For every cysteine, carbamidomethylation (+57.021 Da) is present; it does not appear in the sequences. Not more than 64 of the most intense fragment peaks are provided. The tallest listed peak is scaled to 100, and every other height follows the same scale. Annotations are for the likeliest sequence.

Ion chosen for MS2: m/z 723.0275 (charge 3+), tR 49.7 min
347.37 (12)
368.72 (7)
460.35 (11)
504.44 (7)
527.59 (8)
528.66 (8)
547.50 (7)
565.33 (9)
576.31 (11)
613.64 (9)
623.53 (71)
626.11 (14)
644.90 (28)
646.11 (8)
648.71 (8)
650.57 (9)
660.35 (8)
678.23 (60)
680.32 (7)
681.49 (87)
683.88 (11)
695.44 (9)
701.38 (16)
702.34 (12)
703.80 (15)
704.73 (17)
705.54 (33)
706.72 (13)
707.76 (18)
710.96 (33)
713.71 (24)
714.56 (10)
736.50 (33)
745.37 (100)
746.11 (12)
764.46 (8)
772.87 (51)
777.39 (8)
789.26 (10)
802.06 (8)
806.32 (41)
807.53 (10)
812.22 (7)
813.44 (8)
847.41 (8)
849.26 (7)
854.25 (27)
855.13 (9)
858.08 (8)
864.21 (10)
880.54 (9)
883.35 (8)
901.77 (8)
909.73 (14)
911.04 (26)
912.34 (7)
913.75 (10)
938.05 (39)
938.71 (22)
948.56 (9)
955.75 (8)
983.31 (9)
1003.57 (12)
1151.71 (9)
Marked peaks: [(347.37, "y3"), (460.35, "y4"), (736.50, "y6"), (368.72, "y6^2+"), (1151.71, "y11"), (576.31, "y11^2+"), (745.37, "y14^2+"), (802.06, "y15^2+"), (565.33, "b5"), (678.23, "b6"), (806.32, "b7"), (772.87, "b15^2+"), (911.04, "b17^2+"), (660.35, "b6-H2O"), (623.53, "y5 or b12^2+")]
Candidate: SQVSYIQPLGN(+0.98)GDAIYIGDR
Estimated confidence: fairly confident
Mods: deamidation on N11 | Molecular formula: C95H147N25O33 | Calculated mass: 2166.0593 Da | Matched intensity: 40% | Bonds covered: 8 of 19

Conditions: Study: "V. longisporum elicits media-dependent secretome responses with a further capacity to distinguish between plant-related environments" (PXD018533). Origin (species): Verticillium longisporum. Recorded for this sample: strain: Vl43; material: culture supernatant (exoproteome); medium: simulated xylem medium; time: 4 days in test medium after 4 days pre-culture. The protease here was trypsin. Instrument: LTQ Orbitrap Velos (fragmentation by CID). Fragments were measured at unit resolution, so match them within 0.5 m/z.